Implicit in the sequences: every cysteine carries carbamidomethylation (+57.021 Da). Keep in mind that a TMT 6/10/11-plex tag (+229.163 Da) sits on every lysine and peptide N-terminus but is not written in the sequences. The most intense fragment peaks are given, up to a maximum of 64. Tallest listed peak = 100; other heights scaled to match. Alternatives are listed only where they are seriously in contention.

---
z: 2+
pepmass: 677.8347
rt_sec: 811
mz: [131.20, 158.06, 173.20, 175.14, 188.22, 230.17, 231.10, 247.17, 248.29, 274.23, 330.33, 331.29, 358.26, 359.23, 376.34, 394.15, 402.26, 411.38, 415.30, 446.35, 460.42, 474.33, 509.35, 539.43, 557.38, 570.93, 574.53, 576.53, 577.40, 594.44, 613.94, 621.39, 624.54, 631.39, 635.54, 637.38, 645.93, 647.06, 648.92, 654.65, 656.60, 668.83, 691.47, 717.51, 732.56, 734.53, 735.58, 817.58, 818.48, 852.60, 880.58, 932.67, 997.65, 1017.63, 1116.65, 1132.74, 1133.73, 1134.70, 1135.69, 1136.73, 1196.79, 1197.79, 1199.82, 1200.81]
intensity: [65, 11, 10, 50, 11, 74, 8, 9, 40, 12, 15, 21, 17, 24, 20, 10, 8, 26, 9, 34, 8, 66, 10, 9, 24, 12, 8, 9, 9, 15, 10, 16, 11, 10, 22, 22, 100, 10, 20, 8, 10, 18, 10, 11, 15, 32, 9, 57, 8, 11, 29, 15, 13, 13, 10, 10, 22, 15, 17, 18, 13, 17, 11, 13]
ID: EDM[Oxidation]PPEHVR - confident
Modified residues: oxidation on M3
Calculated monoisotopic mass: 1353.6550 Da
Mass error: -0.1 ppm
Explained intensity: 26%
Bonds covered: 7 of 8
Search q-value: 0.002
Source protein: Pre-mRNA-processing-splicing factor 8 (PRPF8, Q6P2Q9)
Organism: Homo sapiens
Stretches of unproven order: P5-E6
Ions assigned:
* 175.14 = y1
* 274.23 = y2
* 411.38 = y3
* 637.38 = y5
* 734.53 = y6
* 359.23 = b1
* 474.33 = b2
* 621.39 = b3
* 331.29 = a1
* 446.35 = a2
* 668.83 = precursor-H2O^2+
* 735.58 = y6 isotope

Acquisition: Origin (species): Homo sapiens. Proteins were subjected to digestion with trypsin. Recorded with HCD fragmentation (instrument: Orbitrap Fusion). MS2 resolution: low (0.5 m/z tolerance).